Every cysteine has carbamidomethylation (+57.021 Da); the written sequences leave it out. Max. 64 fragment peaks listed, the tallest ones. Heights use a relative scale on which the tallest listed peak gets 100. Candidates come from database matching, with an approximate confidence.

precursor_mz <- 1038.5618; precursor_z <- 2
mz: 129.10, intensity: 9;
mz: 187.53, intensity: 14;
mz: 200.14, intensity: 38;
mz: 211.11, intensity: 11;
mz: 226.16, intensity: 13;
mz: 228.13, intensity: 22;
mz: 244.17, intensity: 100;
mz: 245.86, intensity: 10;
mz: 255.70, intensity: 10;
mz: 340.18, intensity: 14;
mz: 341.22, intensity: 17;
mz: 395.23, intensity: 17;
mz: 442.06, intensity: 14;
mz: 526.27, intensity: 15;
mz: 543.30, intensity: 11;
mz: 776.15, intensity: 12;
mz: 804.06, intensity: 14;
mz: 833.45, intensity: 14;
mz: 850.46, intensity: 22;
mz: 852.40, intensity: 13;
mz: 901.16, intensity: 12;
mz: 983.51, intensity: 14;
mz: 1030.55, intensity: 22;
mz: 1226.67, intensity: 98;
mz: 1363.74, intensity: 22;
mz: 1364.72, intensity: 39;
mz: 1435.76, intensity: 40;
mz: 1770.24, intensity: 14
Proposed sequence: QVIAMVAHPELIESSNLPK
Reliability: probable, 90%
Other candidates: nothing close
Chemical formula: C92H154N24O28S; Monoisotopic mass: 2075.1085 Da; Explained intensity: 61%; Bonds covered: 6 of 18; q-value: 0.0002; Stretches of unproven order: Q1-V2, A4-M5, V6-A7, P9-L17, P18-K19
Fragment matches: 244.17 y2; 1226.67 y11; 1363.74 y12; 228.13 b2; 341.22 b3; 543.30 b5; 850.46 b8; 129.10 y1-H2O; 226.16 y2-H2O; 211.11 b2-NH3; 395.23 b4-NH3; 526.27 b5-NH3; 200.14 a2

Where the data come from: Organisms in this study: Spodoptera frugiperda and Trichoplusia ni. Conditions of this sample: strain: High Five; material: cells; extract: tryptic peptides, high pH reversed-phase prefractionated; method: MaxQuant Andromeda peak list, HCD FTMS. The proteins underwent trypsin digestion. Peaks come from MaxQuant's processed lists, in which most multiply charged fragments are given as 1+.